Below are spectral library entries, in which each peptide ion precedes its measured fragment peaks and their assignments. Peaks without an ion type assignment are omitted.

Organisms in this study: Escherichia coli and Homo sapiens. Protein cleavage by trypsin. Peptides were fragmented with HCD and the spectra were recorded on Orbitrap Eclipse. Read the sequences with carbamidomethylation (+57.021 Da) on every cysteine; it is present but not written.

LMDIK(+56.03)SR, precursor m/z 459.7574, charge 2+
86.096 89 imm. L/I
104.053 7 imm. M
158.092 3 y1-NH3
175.119 19 y1
201.123 11 int. DI-CO
217.137 50 a2
229.118 3 int. DI
245.131 7 b2
247.075 3 int. MD
262.151 12 y2
360.159 8 b3
413.239 4 int. DIK(+56.03)
429.246 5 y3-NH3
446.272 18 y3
559.356 29 y4
657.360 3 b5
674.382 100 y5
805.422 34 y6
Confidence in the match: 90%

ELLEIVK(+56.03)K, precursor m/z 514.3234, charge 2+
84.044 8 imm. E-H2O
84.081 18 imm. K-NH3
86.096 100 imm. L/I
102.055 9 a1
129.102 16 y1-H2O
130.086 9 y1-NH3
147.113 16 y1
199.181 27 int. LL-CO
215.139 70 a2
225.123 10 b2-H2O
227.175 10 int. LL
243.134 52 b2
284.197 11 int. VK(+56.03)
313.224 5 y2-H2O
331.234 43 y2
338.208 13 b3-H2O
356.218 9 b3
393.260 5 y6++
397.281 7 int. IVK(+56.03)
430.303 35 y3
467.250 8 b4-H2O
526.324 4 int. EIVK(+56.03)
543.387 42 y4
654.418 11 y5-H2O
672.429 45 y5
785.512 34 y6
Confidence in the match: 90%

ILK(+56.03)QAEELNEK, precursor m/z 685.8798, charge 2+
129.102 41 y1-H2O
130.086 14 y1-NH3
147.113 32 y1
199.180 61 a2
227.175 22 b2
258.145 14 y2-H2O
270.218 14 int. LK(+56.03)-CO
276.155 14 y2
298.212 25 int. LK(+56.03)
313.187 42 int. K(+56.03)Q
373.172 12 y3-NH3
384.225 7 int. K(+56.03)QA
390.198 33 y3
411.297 57 b3
426.271 10 int. LK(+56.03)Q
503.282 25 y4
564.283 9 y9-NH3++
572.796 55 y9++
629.337 11 y10++
632.325 24 y5
761.367 31 y6
832.404 100 y7
942.451 19 y8-H2O
943.438 53 y8-NH3
960.462 78 y8
1144.581 66 y9
1257.663 7 y10
Confidence in the match: 90%